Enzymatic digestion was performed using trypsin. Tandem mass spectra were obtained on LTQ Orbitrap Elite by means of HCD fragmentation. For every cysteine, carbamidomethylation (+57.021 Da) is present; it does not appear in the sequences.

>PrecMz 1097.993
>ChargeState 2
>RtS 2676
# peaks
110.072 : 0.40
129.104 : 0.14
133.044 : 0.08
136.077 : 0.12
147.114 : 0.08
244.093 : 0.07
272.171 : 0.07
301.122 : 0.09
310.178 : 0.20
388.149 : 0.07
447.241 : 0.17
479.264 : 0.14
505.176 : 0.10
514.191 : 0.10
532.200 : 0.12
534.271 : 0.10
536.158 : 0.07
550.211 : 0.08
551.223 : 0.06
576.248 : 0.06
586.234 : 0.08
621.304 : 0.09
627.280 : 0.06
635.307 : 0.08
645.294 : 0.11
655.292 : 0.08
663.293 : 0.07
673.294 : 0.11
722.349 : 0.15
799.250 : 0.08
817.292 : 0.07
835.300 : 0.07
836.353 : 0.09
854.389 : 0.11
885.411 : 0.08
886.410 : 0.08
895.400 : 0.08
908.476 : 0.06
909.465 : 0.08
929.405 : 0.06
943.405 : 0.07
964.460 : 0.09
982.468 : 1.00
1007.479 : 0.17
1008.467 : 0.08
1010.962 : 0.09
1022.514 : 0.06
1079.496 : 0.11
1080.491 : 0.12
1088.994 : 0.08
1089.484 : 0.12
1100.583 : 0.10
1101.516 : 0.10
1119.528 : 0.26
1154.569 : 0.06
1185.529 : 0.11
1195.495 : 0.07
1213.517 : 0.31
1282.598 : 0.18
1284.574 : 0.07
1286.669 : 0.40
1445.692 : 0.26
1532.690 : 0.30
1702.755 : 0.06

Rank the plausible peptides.
SSSGSSGISYYHPYTSSHYK (high, 99%)

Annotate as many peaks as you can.
110.072 imm(H) | 129.104 y1-H2O+ | 136.077 imm(Y) | 147.114 y1+ | 244.093 b3-H2O+ | 310.178 y2+ | 388.149 b5-H2O+ | 447.241 y3+ | 532.200 b7-H2O+ | 534.271 y4+ | 550.211 b7+ | 621.304 y5+ | 635.307 a8+ | 645.294 b8-H2O+ | 663.293 b8+ | 673.294 PYTSSH internal | 722.349 y6+ | 885.411 y7+ | 886.410 y15-H2O++ | 943.405 b18++ | 964.460 y8-H2O+ | 982.468 y8+ | 1010.962 y18++ | 1088.994 p-H2O++ | 1089.484 p-NH3++ | 1101.516 y9-H2O+ | 1119.528 y9+ | 1185.529 a12+ | 1195.495 b12-H2O+ | 1213.517 b12+ | 1282.598 y10+ | 1532.690 y12+

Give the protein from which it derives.
3-hydroxy-3-methylglutaryl-coenzyme A reductase 1 (HMG1, A0A1D8PD39), residues 49 to 68.